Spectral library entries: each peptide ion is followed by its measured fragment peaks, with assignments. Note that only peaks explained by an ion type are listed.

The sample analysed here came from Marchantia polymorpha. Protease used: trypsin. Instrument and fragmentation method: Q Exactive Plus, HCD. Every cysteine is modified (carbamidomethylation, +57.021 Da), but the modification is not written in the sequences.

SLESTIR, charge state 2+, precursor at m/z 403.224
102.055 3 immonium E
158.092 1 y1-NH3+
173.128 100 a2+
175.119 12 y1+
187.144 1 TI-CO internal
201.123 19 b2+
215.139 3 TI internal
243.133 1 LE internal
271.175 2 y2-NH3+
288.202 3 y2+
389.250 3 y3+
476.282 28 y4+
587.314 10 y5-H2O+
605.324 69 y5+
718.408 1 y6+
Probability correct: 0.98

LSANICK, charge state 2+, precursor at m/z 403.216
129.102 17 y1-H2O+
130.086 11 y1-NH3+
133.043 7 immonium C(cam)
147.113 17 y1+
159.076 9 SA internal
173.128 43 a2+
183.113 21 b2-H2O+
186.088 8 AN internal
201.123 28 b2+
254.150 9 b3-H2O+
273.118 13 SAN internal
289.131 10 y2-H2O+
290.118 5 y2-NH3+
299.171 7 ANI internal
307.143 66 y2+
358.207 9 a4+
386.205 10 b4+
388.164 4 NIC internal
394.215 18 p-H2O++
420.229 21 y3+
534.268 27 y4+
605.305 56 y5+
675.310 9 y6-NH3+
692.337 100 y6+
Probability correct: 0.98

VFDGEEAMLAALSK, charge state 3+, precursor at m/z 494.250
102.055 25 immonium E
104.053 95 immonium M
120.081 67 immonium F
129.102 20 y1-H2O+
130.086 10 y1-NH3+
147.113 22 y1+
157.133 12 LA-CO internal
173.055 7 DG internal
175.089 11 AM-CO internal
185.128 19 LA internal
187.072 17 GE internal
201.123 6 y4-NH3++
203.085 6 AM internal
216.134 9 y2-H2O+
217.136 11 ML-CO internal
219.149 30 a2+
234.144 57 y2+
245.131 8 ML internal
247.143 10 b2+
256.165 30 LAA internal
263.101 11 FD internal
301.697 5 y6++
320.123 5 FDG internal
343.198 8 AALS internal
347.228 28 y3+
362.171 8 b3+
387.150 7 GEEA internal
387.205 8 AMLA internal
418.265 52 y4+
431.143 12 DGEE internal
449.165 8 FDGE internal
489.302 100 y5+
530.219 6 b5-H2O+
548.234 10 b5+
602.386 92 y6+
677.276 13 b6+
730.304 6 b7-H2O+
733.427 41 y7+
748.312 26 b7+
804.466 14 y8+
879.348 8 b8+
Probability correct: 0.99

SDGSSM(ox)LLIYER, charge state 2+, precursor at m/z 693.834
102.055 5 immonium E
136.075 30 immonium Y
145.061 6 GS internal
175.071 16 a2+
175.119 43 y1+
203.066 38 b2+
235.074 11 SM(ox) internal
242.076 9 b3-H2O+
260.087 25 b3+
261.126 4 M(ox)L internal
304.161 23 y2+
319.124 4 a4+
329.109 11 b4-H2O+
347.120 8 b4+
348.158 7 SM(ox)L internal
416.139 5 b5-H2O+
450.196 5 y3-NH3+
461.241 4 SM(ox)LL internal
467.224 100 y3+
563.174 6 b6-H2O+
580.308 95 y4+
661.832 10 p-CH4SO++
676.258 7 b7-H2O+
789.341 6 b8-H2O+
806.473 60 y6+
807.346 4 b8+
889.512 17 y7-CH4SO+
953.511 19 y7+
976.542 26 y8-CH4SO+
1040.544 25 y8+
1063.579 7 y9-CH4SO+
1120.600 13 y10-CH4SO+
1184.594 9 y10+
Probability correct: 0.99

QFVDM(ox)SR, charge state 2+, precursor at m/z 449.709
101.071 13 a1+
112.087 8 immonium R-NH3
120.081 44 immonium F
158.093 7 y1-NH3+
175.119 36 y1+
248.139 24 a2+
258.124 27 b2-H2O+
259.107 11 b2-NH3+
262.152 19 y2+
276.135 6 b2+
312.143 13 y5++
345.189 28 y3-CH4SO+
357.189 27 b3-H2O+
358.181 7 b3-NH3+
375.200 8 b3+
409.193 34 y3+
440.702 84 p-H2O++
460.215 63 y4-CH4SO+
472.216 10 b4-H2O+
524.213 100 y4+
559.284 68 y5-CH4SO+
623.281 59 y5+
706.351 8 y6-CH4SO+
770.351 8 y6+
Probability correct: 0.99